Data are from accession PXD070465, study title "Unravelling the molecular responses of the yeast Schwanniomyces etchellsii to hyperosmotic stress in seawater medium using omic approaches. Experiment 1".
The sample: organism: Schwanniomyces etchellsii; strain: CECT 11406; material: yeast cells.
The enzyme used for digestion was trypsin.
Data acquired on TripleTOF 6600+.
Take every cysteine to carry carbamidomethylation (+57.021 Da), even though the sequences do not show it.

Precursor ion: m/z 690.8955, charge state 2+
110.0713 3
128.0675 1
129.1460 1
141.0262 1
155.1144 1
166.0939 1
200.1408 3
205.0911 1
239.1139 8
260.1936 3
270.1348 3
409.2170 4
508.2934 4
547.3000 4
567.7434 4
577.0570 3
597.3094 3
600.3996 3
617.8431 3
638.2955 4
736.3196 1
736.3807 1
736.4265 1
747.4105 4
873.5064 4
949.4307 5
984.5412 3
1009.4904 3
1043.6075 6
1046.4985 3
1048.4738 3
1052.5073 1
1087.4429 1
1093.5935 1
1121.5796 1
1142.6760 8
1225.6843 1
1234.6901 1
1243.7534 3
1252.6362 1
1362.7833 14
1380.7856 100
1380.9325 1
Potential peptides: {"HTVAVKENEILK": 0.99}
Modifications: none; Molecular formula: C61H105N17O19; Error: -0.6 ppm; Matched intensity: 67%; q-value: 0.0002; Precursor neutral mass: 1379.776 Da; Order not shown by the fragments: H1-T2, K6-I10
Peak annotations:
110.0713 3 Imm-H
128.0675 1 ?
129.1460 1 ?
141.0262 1 ?
155.1144 1 ?
166.0939 1 ?
200.1408 3 ?
205.0911 1 ?
239.1139 8 b2
260.1936 3 y2
270.1348 3 ?
409.2170 4 b4
508.2934 4 b5
547.3000 4 ?
567.7434 4 ?
577.0570 3 ?
597.3094 3 ?
600.3996 3 ?
617.8431 3 b11++
638.2955 4 ?
736.3196 1 ?
736.3807 1 ?
736.4265 1 ?
747.4105 4 b7-H2O
873.5064 4 y7
949.4307 5 ?
984.5412 3 ?
1009.4904 3 ?
1043.6075 6 y9
1046.4985 3 ?
1048.4738 3 ?
1052.5073 1 ?
1087.4429 1 ?
1093.5935 1 a10
1121.5796 1 b10
1142.6760 8 y10
1225.6843 1 ?
1234.6901 1 b11
1243.7534 3 ?
1252.6362 1 ?
1362.7833 14 ?
1380.7856 100 precursor
1380.9325 1 ?